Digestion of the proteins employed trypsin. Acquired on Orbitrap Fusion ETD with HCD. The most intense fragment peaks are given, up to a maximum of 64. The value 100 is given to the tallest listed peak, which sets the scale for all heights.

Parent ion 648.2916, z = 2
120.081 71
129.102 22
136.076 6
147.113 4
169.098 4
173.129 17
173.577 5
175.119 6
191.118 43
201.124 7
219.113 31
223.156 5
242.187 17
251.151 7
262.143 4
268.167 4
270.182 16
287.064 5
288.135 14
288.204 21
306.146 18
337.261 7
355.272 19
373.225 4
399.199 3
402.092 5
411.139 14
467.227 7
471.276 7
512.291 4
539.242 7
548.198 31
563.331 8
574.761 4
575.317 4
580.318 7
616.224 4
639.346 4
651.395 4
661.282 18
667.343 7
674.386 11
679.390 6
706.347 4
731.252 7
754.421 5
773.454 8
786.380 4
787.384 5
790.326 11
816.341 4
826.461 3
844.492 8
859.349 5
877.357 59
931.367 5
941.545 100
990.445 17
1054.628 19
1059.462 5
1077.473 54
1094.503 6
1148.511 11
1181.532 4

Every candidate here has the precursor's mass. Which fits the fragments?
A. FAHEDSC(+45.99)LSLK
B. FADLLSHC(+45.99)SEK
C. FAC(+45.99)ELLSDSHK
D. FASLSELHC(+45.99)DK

Option D. b and y ions with a match: 6 for A, 6 for B, 6 for C and 14 for D.

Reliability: confident, 99%
Peak identities: 120.081 [Imm-F], 877.357 [y7], 1077.473 [y9], 191.118 [a2], 219.113 [b2], 548.198 [y4], 129.102 [y1-H2O], 661.282 [y5], 306.146 [b3], 990.445 [y8], 173.129 [internal-SL-CO], 411.139 [y3], 288.135 [b3-H2O], 1148.511 [y10], 790.326 [y6], 251.151 [internal-LH], 201.124 [internal-SL], 539.242 [y9 2+], 467.227 [internal-SELH], 1059.462 [y9-H2O], 402.092 [internal-HC(+45.99)D], 287.064 [internal-HC(+45.99)], 223.156 [internal-LH-CO], 859.349 [y7-H2O], 147.113 [y1], 262.143 [y2], 574.761 [y10 2+]